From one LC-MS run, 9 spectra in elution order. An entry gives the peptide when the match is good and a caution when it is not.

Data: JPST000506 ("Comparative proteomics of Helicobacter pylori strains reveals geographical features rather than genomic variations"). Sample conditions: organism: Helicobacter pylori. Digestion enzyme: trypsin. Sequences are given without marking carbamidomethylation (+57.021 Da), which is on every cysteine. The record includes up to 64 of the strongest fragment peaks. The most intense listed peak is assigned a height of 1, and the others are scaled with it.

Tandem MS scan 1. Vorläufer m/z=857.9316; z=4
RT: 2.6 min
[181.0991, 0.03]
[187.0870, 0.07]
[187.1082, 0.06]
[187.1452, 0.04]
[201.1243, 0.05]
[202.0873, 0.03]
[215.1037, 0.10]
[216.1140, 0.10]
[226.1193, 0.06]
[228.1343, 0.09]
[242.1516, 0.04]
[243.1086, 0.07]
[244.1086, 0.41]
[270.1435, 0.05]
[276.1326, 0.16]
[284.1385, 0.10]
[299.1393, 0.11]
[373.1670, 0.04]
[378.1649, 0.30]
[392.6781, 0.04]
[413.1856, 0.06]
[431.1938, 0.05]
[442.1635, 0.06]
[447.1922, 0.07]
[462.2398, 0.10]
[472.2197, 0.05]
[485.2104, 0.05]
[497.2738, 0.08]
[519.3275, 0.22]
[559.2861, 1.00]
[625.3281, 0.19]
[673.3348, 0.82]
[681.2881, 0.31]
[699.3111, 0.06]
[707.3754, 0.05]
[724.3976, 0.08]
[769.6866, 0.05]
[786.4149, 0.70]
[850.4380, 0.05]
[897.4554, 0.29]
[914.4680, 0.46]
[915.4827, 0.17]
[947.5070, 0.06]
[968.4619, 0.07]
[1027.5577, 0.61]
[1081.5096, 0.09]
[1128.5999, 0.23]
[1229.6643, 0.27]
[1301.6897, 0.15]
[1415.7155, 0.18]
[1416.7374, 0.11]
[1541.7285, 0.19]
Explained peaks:
- a2, 187.11
- internal-SL, 201.12
- b2, 215.10
- internal-LN, 228.13
- internal-LQ, 242.15
- internal-NQ, 243.11
- internal-PTA, 270.14
- internal-PW, 284.14
- b3, 378.16
- internal-PWE, 413.19
- internal-DYY, 442.16
- y3, 462.24
- internal-PTALN, 497.27
- y4, 559.29
- internal-PTALNQ, 625.33
- y5, 673.33
- b6-H2O, 681.29
- b6, 699.31
- y6, 786.41
- y7-NH3, 897.46
- y7, 914.47
- y8, 1027.56
- b10, 1081.51
- y9, 1128.60
- y10, 1229.66
- y12, 1415.72
Possible sequences:
1) VDYYGTPTALNQVGSVM[Oxidation]SLDATTLQINPWEK picked at isotope +1 (probable, 85%)
2) other (outside chance, 15%)
Chemical formula: C152H235N37O51S | Explained intensity: 71% | Protein's organism: Helicobacter pylori

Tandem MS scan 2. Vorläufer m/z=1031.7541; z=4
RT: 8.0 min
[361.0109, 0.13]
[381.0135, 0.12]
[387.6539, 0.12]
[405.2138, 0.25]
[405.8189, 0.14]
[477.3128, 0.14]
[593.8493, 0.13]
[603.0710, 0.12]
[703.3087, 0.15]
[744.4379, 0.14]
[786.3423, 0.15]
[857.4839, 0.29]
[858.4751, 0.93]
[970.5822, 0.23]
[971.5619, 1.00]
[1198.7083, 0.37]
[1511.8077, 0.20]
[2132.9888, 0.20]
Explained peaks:
- b9, 703.31
- y7, 744.44
- b10-H2O, 786.34
- y8, 858.48
- y9, 971.56
Possible sequences:
1) NGTSGASGATGQNGQTYSEQAIQYLQGQQNILNN[Deamidated]AANLLK (outside chance, 30%)
2) NGTSGASGATGQNGQTYSEQAIQYLQGQQNILNNAAN[Deamidated]LLK (outside chance, 25%)
3) other (uncertain, 45%)

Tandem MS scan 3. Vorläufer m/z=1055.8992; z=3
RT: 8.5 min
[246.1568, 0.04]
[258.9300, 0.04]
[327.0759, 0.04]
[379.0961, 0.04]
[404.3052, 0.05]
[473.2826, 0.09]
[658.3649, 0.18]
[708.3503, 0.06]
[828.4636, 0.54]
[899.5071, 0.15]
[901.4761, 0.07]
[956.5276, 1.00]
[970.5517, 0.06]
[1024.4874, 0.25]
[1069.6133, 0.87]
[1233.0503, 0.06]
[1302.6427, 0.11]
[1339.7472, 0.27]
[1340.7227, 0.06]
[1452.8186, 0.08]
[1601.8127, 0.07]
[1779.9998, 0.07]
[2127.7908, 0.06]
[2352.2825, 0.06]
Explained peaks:
- y2, 246.16
- y4, 473.28
- y6, 658.36
- y8, 828.46
- y9, 899.51
- y10, 956.53
- y11, 1069.61
- y14, 1339.75
- y15, 1452.82
Possible sequences:
1) DALN[Deamidated]ASSLKPSDVDSVILGNVLGAGLGQNIAR (favoured, 75%)
2) DALNASSLKPSDVDSVILGNVLGAGLGQNIAR picked at isotope +1 (outside chance, 15%)

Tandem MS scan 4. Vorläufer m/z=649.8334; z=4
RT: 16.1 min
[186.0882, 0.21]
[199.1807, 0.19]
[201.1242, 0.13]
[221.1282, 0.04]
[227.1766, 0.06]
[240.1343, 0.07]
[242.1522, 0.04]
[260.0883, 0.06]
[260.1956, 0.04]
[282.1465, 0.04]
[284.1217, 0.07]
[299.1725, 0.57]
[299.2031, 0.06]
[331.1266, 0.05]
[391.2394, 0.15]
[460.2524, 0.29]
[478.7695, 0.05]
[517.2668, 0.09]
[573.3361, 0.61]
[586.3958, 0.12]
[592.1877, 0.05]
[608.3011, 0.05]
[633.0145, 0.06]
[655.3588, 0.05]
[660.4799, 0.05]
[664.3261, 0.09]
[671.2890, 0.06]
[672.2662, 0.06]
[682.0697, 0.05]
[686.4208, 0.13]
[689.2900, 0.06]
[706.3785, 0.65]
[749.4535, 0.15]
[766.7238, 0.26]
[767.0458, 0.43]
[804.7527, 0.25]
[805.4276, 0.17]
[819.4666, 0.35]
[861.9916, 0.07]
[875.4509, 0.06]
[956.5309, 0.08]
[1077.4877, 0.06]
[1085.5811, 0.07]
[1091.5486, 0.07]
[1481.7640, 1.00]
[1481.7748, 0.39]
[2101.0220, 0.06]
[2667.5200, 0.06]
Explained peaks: no assignments
Possible sequences: unidentified

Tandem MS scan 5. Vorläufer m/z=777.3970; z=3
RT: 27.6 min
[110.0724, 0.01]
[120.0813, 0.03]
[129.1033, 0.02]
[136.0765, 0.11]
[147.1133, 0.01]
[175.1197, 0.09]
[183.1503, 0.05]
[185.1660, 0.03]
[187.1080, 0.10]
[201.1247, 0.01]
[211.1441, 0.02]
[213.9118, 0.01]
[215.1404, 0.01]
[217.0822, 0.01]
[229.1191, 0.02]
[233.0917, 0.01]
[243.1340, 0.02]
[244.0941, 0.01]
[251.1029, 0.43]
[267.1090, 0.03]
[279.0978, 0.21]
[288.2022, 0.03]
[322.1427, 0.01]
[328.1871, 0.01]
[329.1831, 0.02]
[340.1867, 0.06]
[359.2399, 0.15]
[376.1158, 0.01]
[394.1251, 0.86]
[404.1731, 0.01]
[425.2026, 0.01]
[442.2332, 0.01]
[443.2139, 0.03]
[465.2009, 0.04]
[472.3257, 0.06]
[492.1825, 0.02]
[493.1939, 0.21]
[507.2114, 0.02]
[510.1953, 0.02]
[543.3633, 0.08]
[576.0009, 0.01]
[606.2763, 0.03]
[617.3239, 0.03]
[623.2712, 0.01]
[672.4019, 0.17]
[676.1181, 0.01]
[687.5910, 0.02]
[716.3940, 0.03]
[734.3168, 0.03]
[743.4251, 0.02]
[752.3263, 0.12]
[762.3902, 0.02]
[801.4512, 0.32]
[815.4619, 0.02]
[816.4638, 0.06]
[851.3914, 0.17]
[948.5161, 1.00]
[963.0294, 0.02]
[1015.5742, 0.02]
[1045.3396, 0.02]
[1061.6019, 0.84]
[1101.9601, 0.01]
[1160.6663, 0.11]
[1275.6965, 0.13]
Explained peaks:
- y1, 175.12
- b2, 201.12
- y3, 359.24
- y4, 472.33
- y13^2, 716.39
Possible sequences:
1) LSELDENPINDKMDGVSLLAR picked at isotope +1 (uncertain, 40%)
2) other (uncertain, 60%)

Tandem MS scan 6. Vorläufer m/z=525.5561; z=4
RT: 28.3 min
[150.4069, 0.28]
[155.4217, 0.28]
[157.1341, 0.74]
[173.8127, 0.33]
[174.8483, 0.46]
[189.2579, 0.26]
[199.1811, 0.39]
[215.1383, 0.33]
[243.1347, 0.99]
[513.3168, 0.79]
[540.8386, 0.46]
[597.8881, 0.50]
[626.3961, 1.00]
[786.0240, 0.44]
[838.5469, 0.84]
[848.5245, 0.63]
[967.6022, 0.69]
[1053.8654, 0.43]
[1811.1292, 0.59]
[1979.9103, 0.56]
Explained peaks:
- a2, 157.13
- internal-LT, 215.14
- internal-LE, 243.13
- y4, 513.32
- y9^2, 540.84
- y5, 626.40
- y7, 838.55
- y8, 967.60
Possible sequences:
1) ALENFSELLIEVILTHKK picked at isotope +2 (probable, 90%)
Chemical formula: C97H161N23O28 | Explained intensity: 53% | Protein's organism: Helicobacter pylori

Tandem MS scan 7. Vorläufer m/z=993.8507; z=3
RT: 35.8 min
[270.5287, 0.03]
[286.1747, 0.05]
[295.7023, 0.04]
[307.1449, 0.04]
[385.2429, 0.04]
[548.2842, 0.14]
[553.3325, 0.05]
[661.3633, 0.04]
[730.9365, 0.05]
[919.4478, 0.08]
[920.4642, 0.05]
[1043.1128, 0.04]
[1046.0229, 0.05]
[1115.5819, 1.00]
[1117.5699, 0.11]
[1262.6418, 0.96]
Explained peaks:
- b3, 286.17
- y2, 307.14
- b4, 385.24
- y5, 548.28
- b6-H2O, 553.33
- y6, 661.36
- y8, 919.45
Possible sequences:
1) TALVSVMWANNETGLIFPIEEIGAICK picked at isotope +3 (uncertain, 60%)
2) other (uncertain, 40%)

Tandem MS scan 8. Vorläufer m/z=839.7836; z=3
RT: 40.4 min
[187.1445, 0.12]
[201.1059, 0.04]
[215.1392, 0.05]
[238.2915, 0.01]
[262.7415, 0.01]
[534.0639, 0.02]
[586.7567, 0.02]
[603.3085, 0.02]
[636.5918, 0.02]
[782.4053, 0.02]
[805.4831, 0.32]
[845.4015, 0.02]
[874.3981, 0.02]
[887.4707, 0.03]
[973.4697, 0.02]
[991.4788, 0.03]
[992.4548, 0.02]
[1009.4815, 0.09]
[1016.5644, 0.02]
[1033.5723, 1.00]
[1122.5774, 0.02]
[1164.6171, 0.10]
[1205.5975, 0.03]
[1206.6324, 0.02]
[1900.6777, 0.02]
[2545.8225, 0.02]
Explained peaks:
- y3^2, 187.14
- b2, 215.14
- y7, 805.48
- b10-H2O, 991.48
- b10, 1009.48
- y9-NH3, 1016.56
- y9, 1033.57
- b11, 1122.58
- b12-H2O, 1205.60
Possible sequences:
1) TLTSSFESGVITLM[Oxidation]PMPSFTLIK picked at isotope +1 (probable, 90%)
Chemical formula: C114H186N24O35S2 | Explained intensity: 80% | Protein's organism: Helicobacter pylori

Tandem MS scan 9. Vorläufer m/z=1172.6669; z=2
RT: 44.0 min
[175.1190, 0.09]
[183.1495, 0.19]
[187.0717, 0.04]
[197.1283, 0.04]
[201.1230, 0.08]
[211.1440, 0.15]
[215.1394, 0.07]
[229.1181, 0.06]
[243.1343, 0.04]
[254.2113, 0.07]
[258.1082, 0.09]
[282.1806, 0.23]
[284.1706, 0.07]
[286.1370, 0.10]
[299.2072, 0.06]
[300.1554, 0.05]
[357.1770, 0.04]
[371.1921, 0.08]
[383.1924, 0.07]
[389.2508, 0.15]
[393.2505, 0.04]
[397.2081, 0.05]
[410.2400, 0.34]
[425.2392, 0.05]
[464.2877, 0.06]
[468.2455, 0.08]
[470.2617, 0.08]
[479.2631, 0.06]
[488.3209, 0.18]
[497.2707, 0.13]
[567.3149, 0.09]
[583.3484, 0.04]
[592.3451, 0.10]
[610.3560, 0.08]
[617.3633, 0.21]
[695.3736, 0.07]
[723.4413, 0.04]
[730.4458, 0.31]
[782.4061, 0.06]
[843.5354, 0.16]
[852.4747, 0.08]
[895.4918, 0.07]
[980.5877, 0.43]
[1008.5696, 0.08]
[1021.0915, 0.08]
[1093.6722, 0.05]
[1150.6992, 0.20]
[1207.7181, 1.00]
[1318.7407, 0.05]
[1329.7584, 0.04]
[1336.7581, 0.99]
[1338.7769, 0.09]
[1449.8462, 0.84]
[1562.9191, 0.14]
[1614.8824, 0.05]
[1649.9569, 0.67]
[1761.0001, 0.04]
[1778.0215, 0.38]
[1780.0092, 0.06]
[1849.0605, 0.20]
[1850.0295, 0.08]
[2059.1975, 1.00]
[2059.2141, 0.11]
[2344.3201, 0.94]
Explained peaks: no assignments
Possible sequences: no confident match